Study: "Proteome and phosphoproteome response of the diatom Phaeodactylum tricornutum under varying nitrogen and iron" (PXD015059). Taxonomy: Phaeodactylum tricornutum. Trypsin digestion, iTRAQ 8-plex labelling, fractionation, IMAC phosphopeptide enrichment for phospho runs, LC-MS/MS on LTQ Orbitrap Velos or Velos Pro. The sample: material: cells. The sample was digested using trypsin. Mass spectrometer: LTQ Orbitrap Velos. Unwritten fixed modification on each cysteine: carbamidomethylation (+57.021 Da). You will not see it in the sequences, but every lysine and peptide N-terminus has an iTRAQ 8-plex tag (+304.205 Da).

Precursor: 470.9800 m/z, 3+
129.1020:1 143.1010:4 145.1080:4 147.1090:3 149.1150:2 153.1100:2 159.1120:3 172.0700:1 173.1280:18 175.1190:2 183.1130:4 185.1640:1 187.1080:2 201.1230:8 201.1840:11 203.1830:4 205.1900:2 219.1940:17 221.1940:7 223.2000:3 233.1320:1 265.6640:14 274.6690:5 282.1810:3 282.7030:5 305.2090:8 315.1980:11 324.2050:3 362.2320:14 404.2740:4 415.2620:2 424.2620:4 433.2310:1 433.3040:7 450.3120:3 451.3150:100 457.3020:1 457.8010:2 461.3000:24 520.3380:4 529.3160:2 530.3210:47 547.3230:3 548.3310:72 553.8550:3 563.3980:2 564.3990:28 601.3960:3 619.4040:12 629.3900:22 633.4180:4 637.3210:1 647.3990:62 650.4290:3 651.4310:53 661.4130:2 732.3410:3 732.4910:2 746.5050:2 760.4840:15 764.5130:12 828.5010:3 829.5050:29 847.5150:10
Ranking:
  GVSVLSIK (prob. 0.90)
Modified residues: only the fixed ones | Elemental formula: C50[13C]14H115N15[15N]2O17 | Calculated mass: 1409.9067 Da | Explained intensity: 80% | Precursor neutral mass: 1409.918 Da
Fragment matches:
129.1020 1 ?
143.1010 4 ?
145.1080 4 ?
147.1090 3 ?
149.1150 2 ?
153.1100 2 ?
159.1120 3 int(VS-CO)
172.0700 1 ?
173.1280 18 int(LS-CO)
175.1190 2 ?
183.1130 4 int(LS-H2O)
185.1640 1 ?
187.1080 2 int(VS)
201.1230 8 int(LS)
201.1840 11 ?
203.1830 4 ?
205.1900 2 ?
219.1940 17 ?
221.1940 7 ?
223.2000 3 ?
233.1320 1 ?
265.6640 14 ?
274.6690 5 ?
282.1810 3 ?
282.7030 5 y2++
305.2090 8 cleaved tag
315.1980 11 ?
324.2050 3 ?
362.2320 14 b1+
404.2740 4 ?
415.2620 2 ?
424.2620 4 ?
433.2310 1 ?
433.3040 7 a2+
450.3120 3 ?
451.3150 100 y1+
457.3020 1 ?
457.8010 2 ?
461.3000 24 b2+
520.3380 4 a3+
529.3160 2 ?
530.3210 47 b3-H2O+
547.3230 3 ?
548.3310 72 b3+
553.8550 3 ?
563.3980 2 ?
564.3990 28 y2+
601.3960 3 ?
619.4040 12 a4+
629.3900 22 b4-H2O+
633.4180 4 y3-H2O+
637.3210 1 ?
647.3990 62 b4+
650.4290 3 ?
651.4310 53 y3+
661.4130 2 ?
732.3410 3 ?
732.4910 2 a5+
746.5050 2 y4-H2O+
760.4840 15 b5+
764.5130 12 y4+
828.5010 3 ?
829.5050 29 b6-H2O+
847.5150 10 b6+